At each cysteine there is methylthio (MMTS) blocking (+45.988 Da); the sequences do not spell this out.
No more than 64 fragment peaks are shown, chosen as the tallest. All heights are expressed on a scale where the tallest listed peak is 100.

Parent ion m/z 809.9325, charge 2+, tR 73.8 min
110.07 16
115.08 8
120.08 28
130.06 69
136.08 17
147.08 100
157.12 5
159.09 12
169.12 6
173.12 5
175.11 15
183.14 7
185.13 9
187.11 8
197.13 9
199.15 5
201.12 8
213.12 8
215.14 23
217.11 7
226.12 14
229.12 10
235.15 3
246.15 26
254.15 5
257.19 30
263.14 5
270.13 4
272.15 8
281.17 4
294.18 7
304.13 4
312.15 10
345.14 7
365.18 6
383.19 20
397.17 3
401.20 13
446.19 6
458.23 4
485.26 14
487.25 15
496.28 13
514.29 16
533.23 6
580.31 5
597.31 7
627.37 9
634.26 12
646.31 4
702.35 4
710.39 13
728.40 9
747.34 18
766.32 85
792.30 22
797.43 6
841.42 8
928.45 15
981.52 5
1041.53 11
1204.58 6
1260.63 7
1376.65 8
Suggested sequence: ELSALLTSTTQDLVQ - 90%
Modified residues: none
Monoisotopic mass: 1617.8461 Da
Precursor error: +2.7 ppm
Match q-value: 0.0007
Source protein: Type-4 ice-structuring protein LS-12-like (AOXY_G28170, A0AAD8CN97)
Residues: 43-57
Measured neutral mass: 1617.850 Da
Stretches of unproven order: E1-A4, S8-D12, V14-Q15
Labelled peaks: a2 at 215.14 | y2-NH3 at 229.12 | y2 at 246.15 | b3-H2O at 312.15 | b4-H2O at 383.19 | b4 at 401.20 | b5-H2O at 496.28 | b5 at 514.29 | b6 at 627.37 | b7 at 728.40 | b8-H2O at 797.43 | b12 at 1260.63

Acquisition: Sample from Acipenser baerii. Experimental condition: material: seminal plasma; treatment: LH-RH injection. Digestion: trypsin. Measurements were performed with Orbitrap Exploris 480 as the instrument.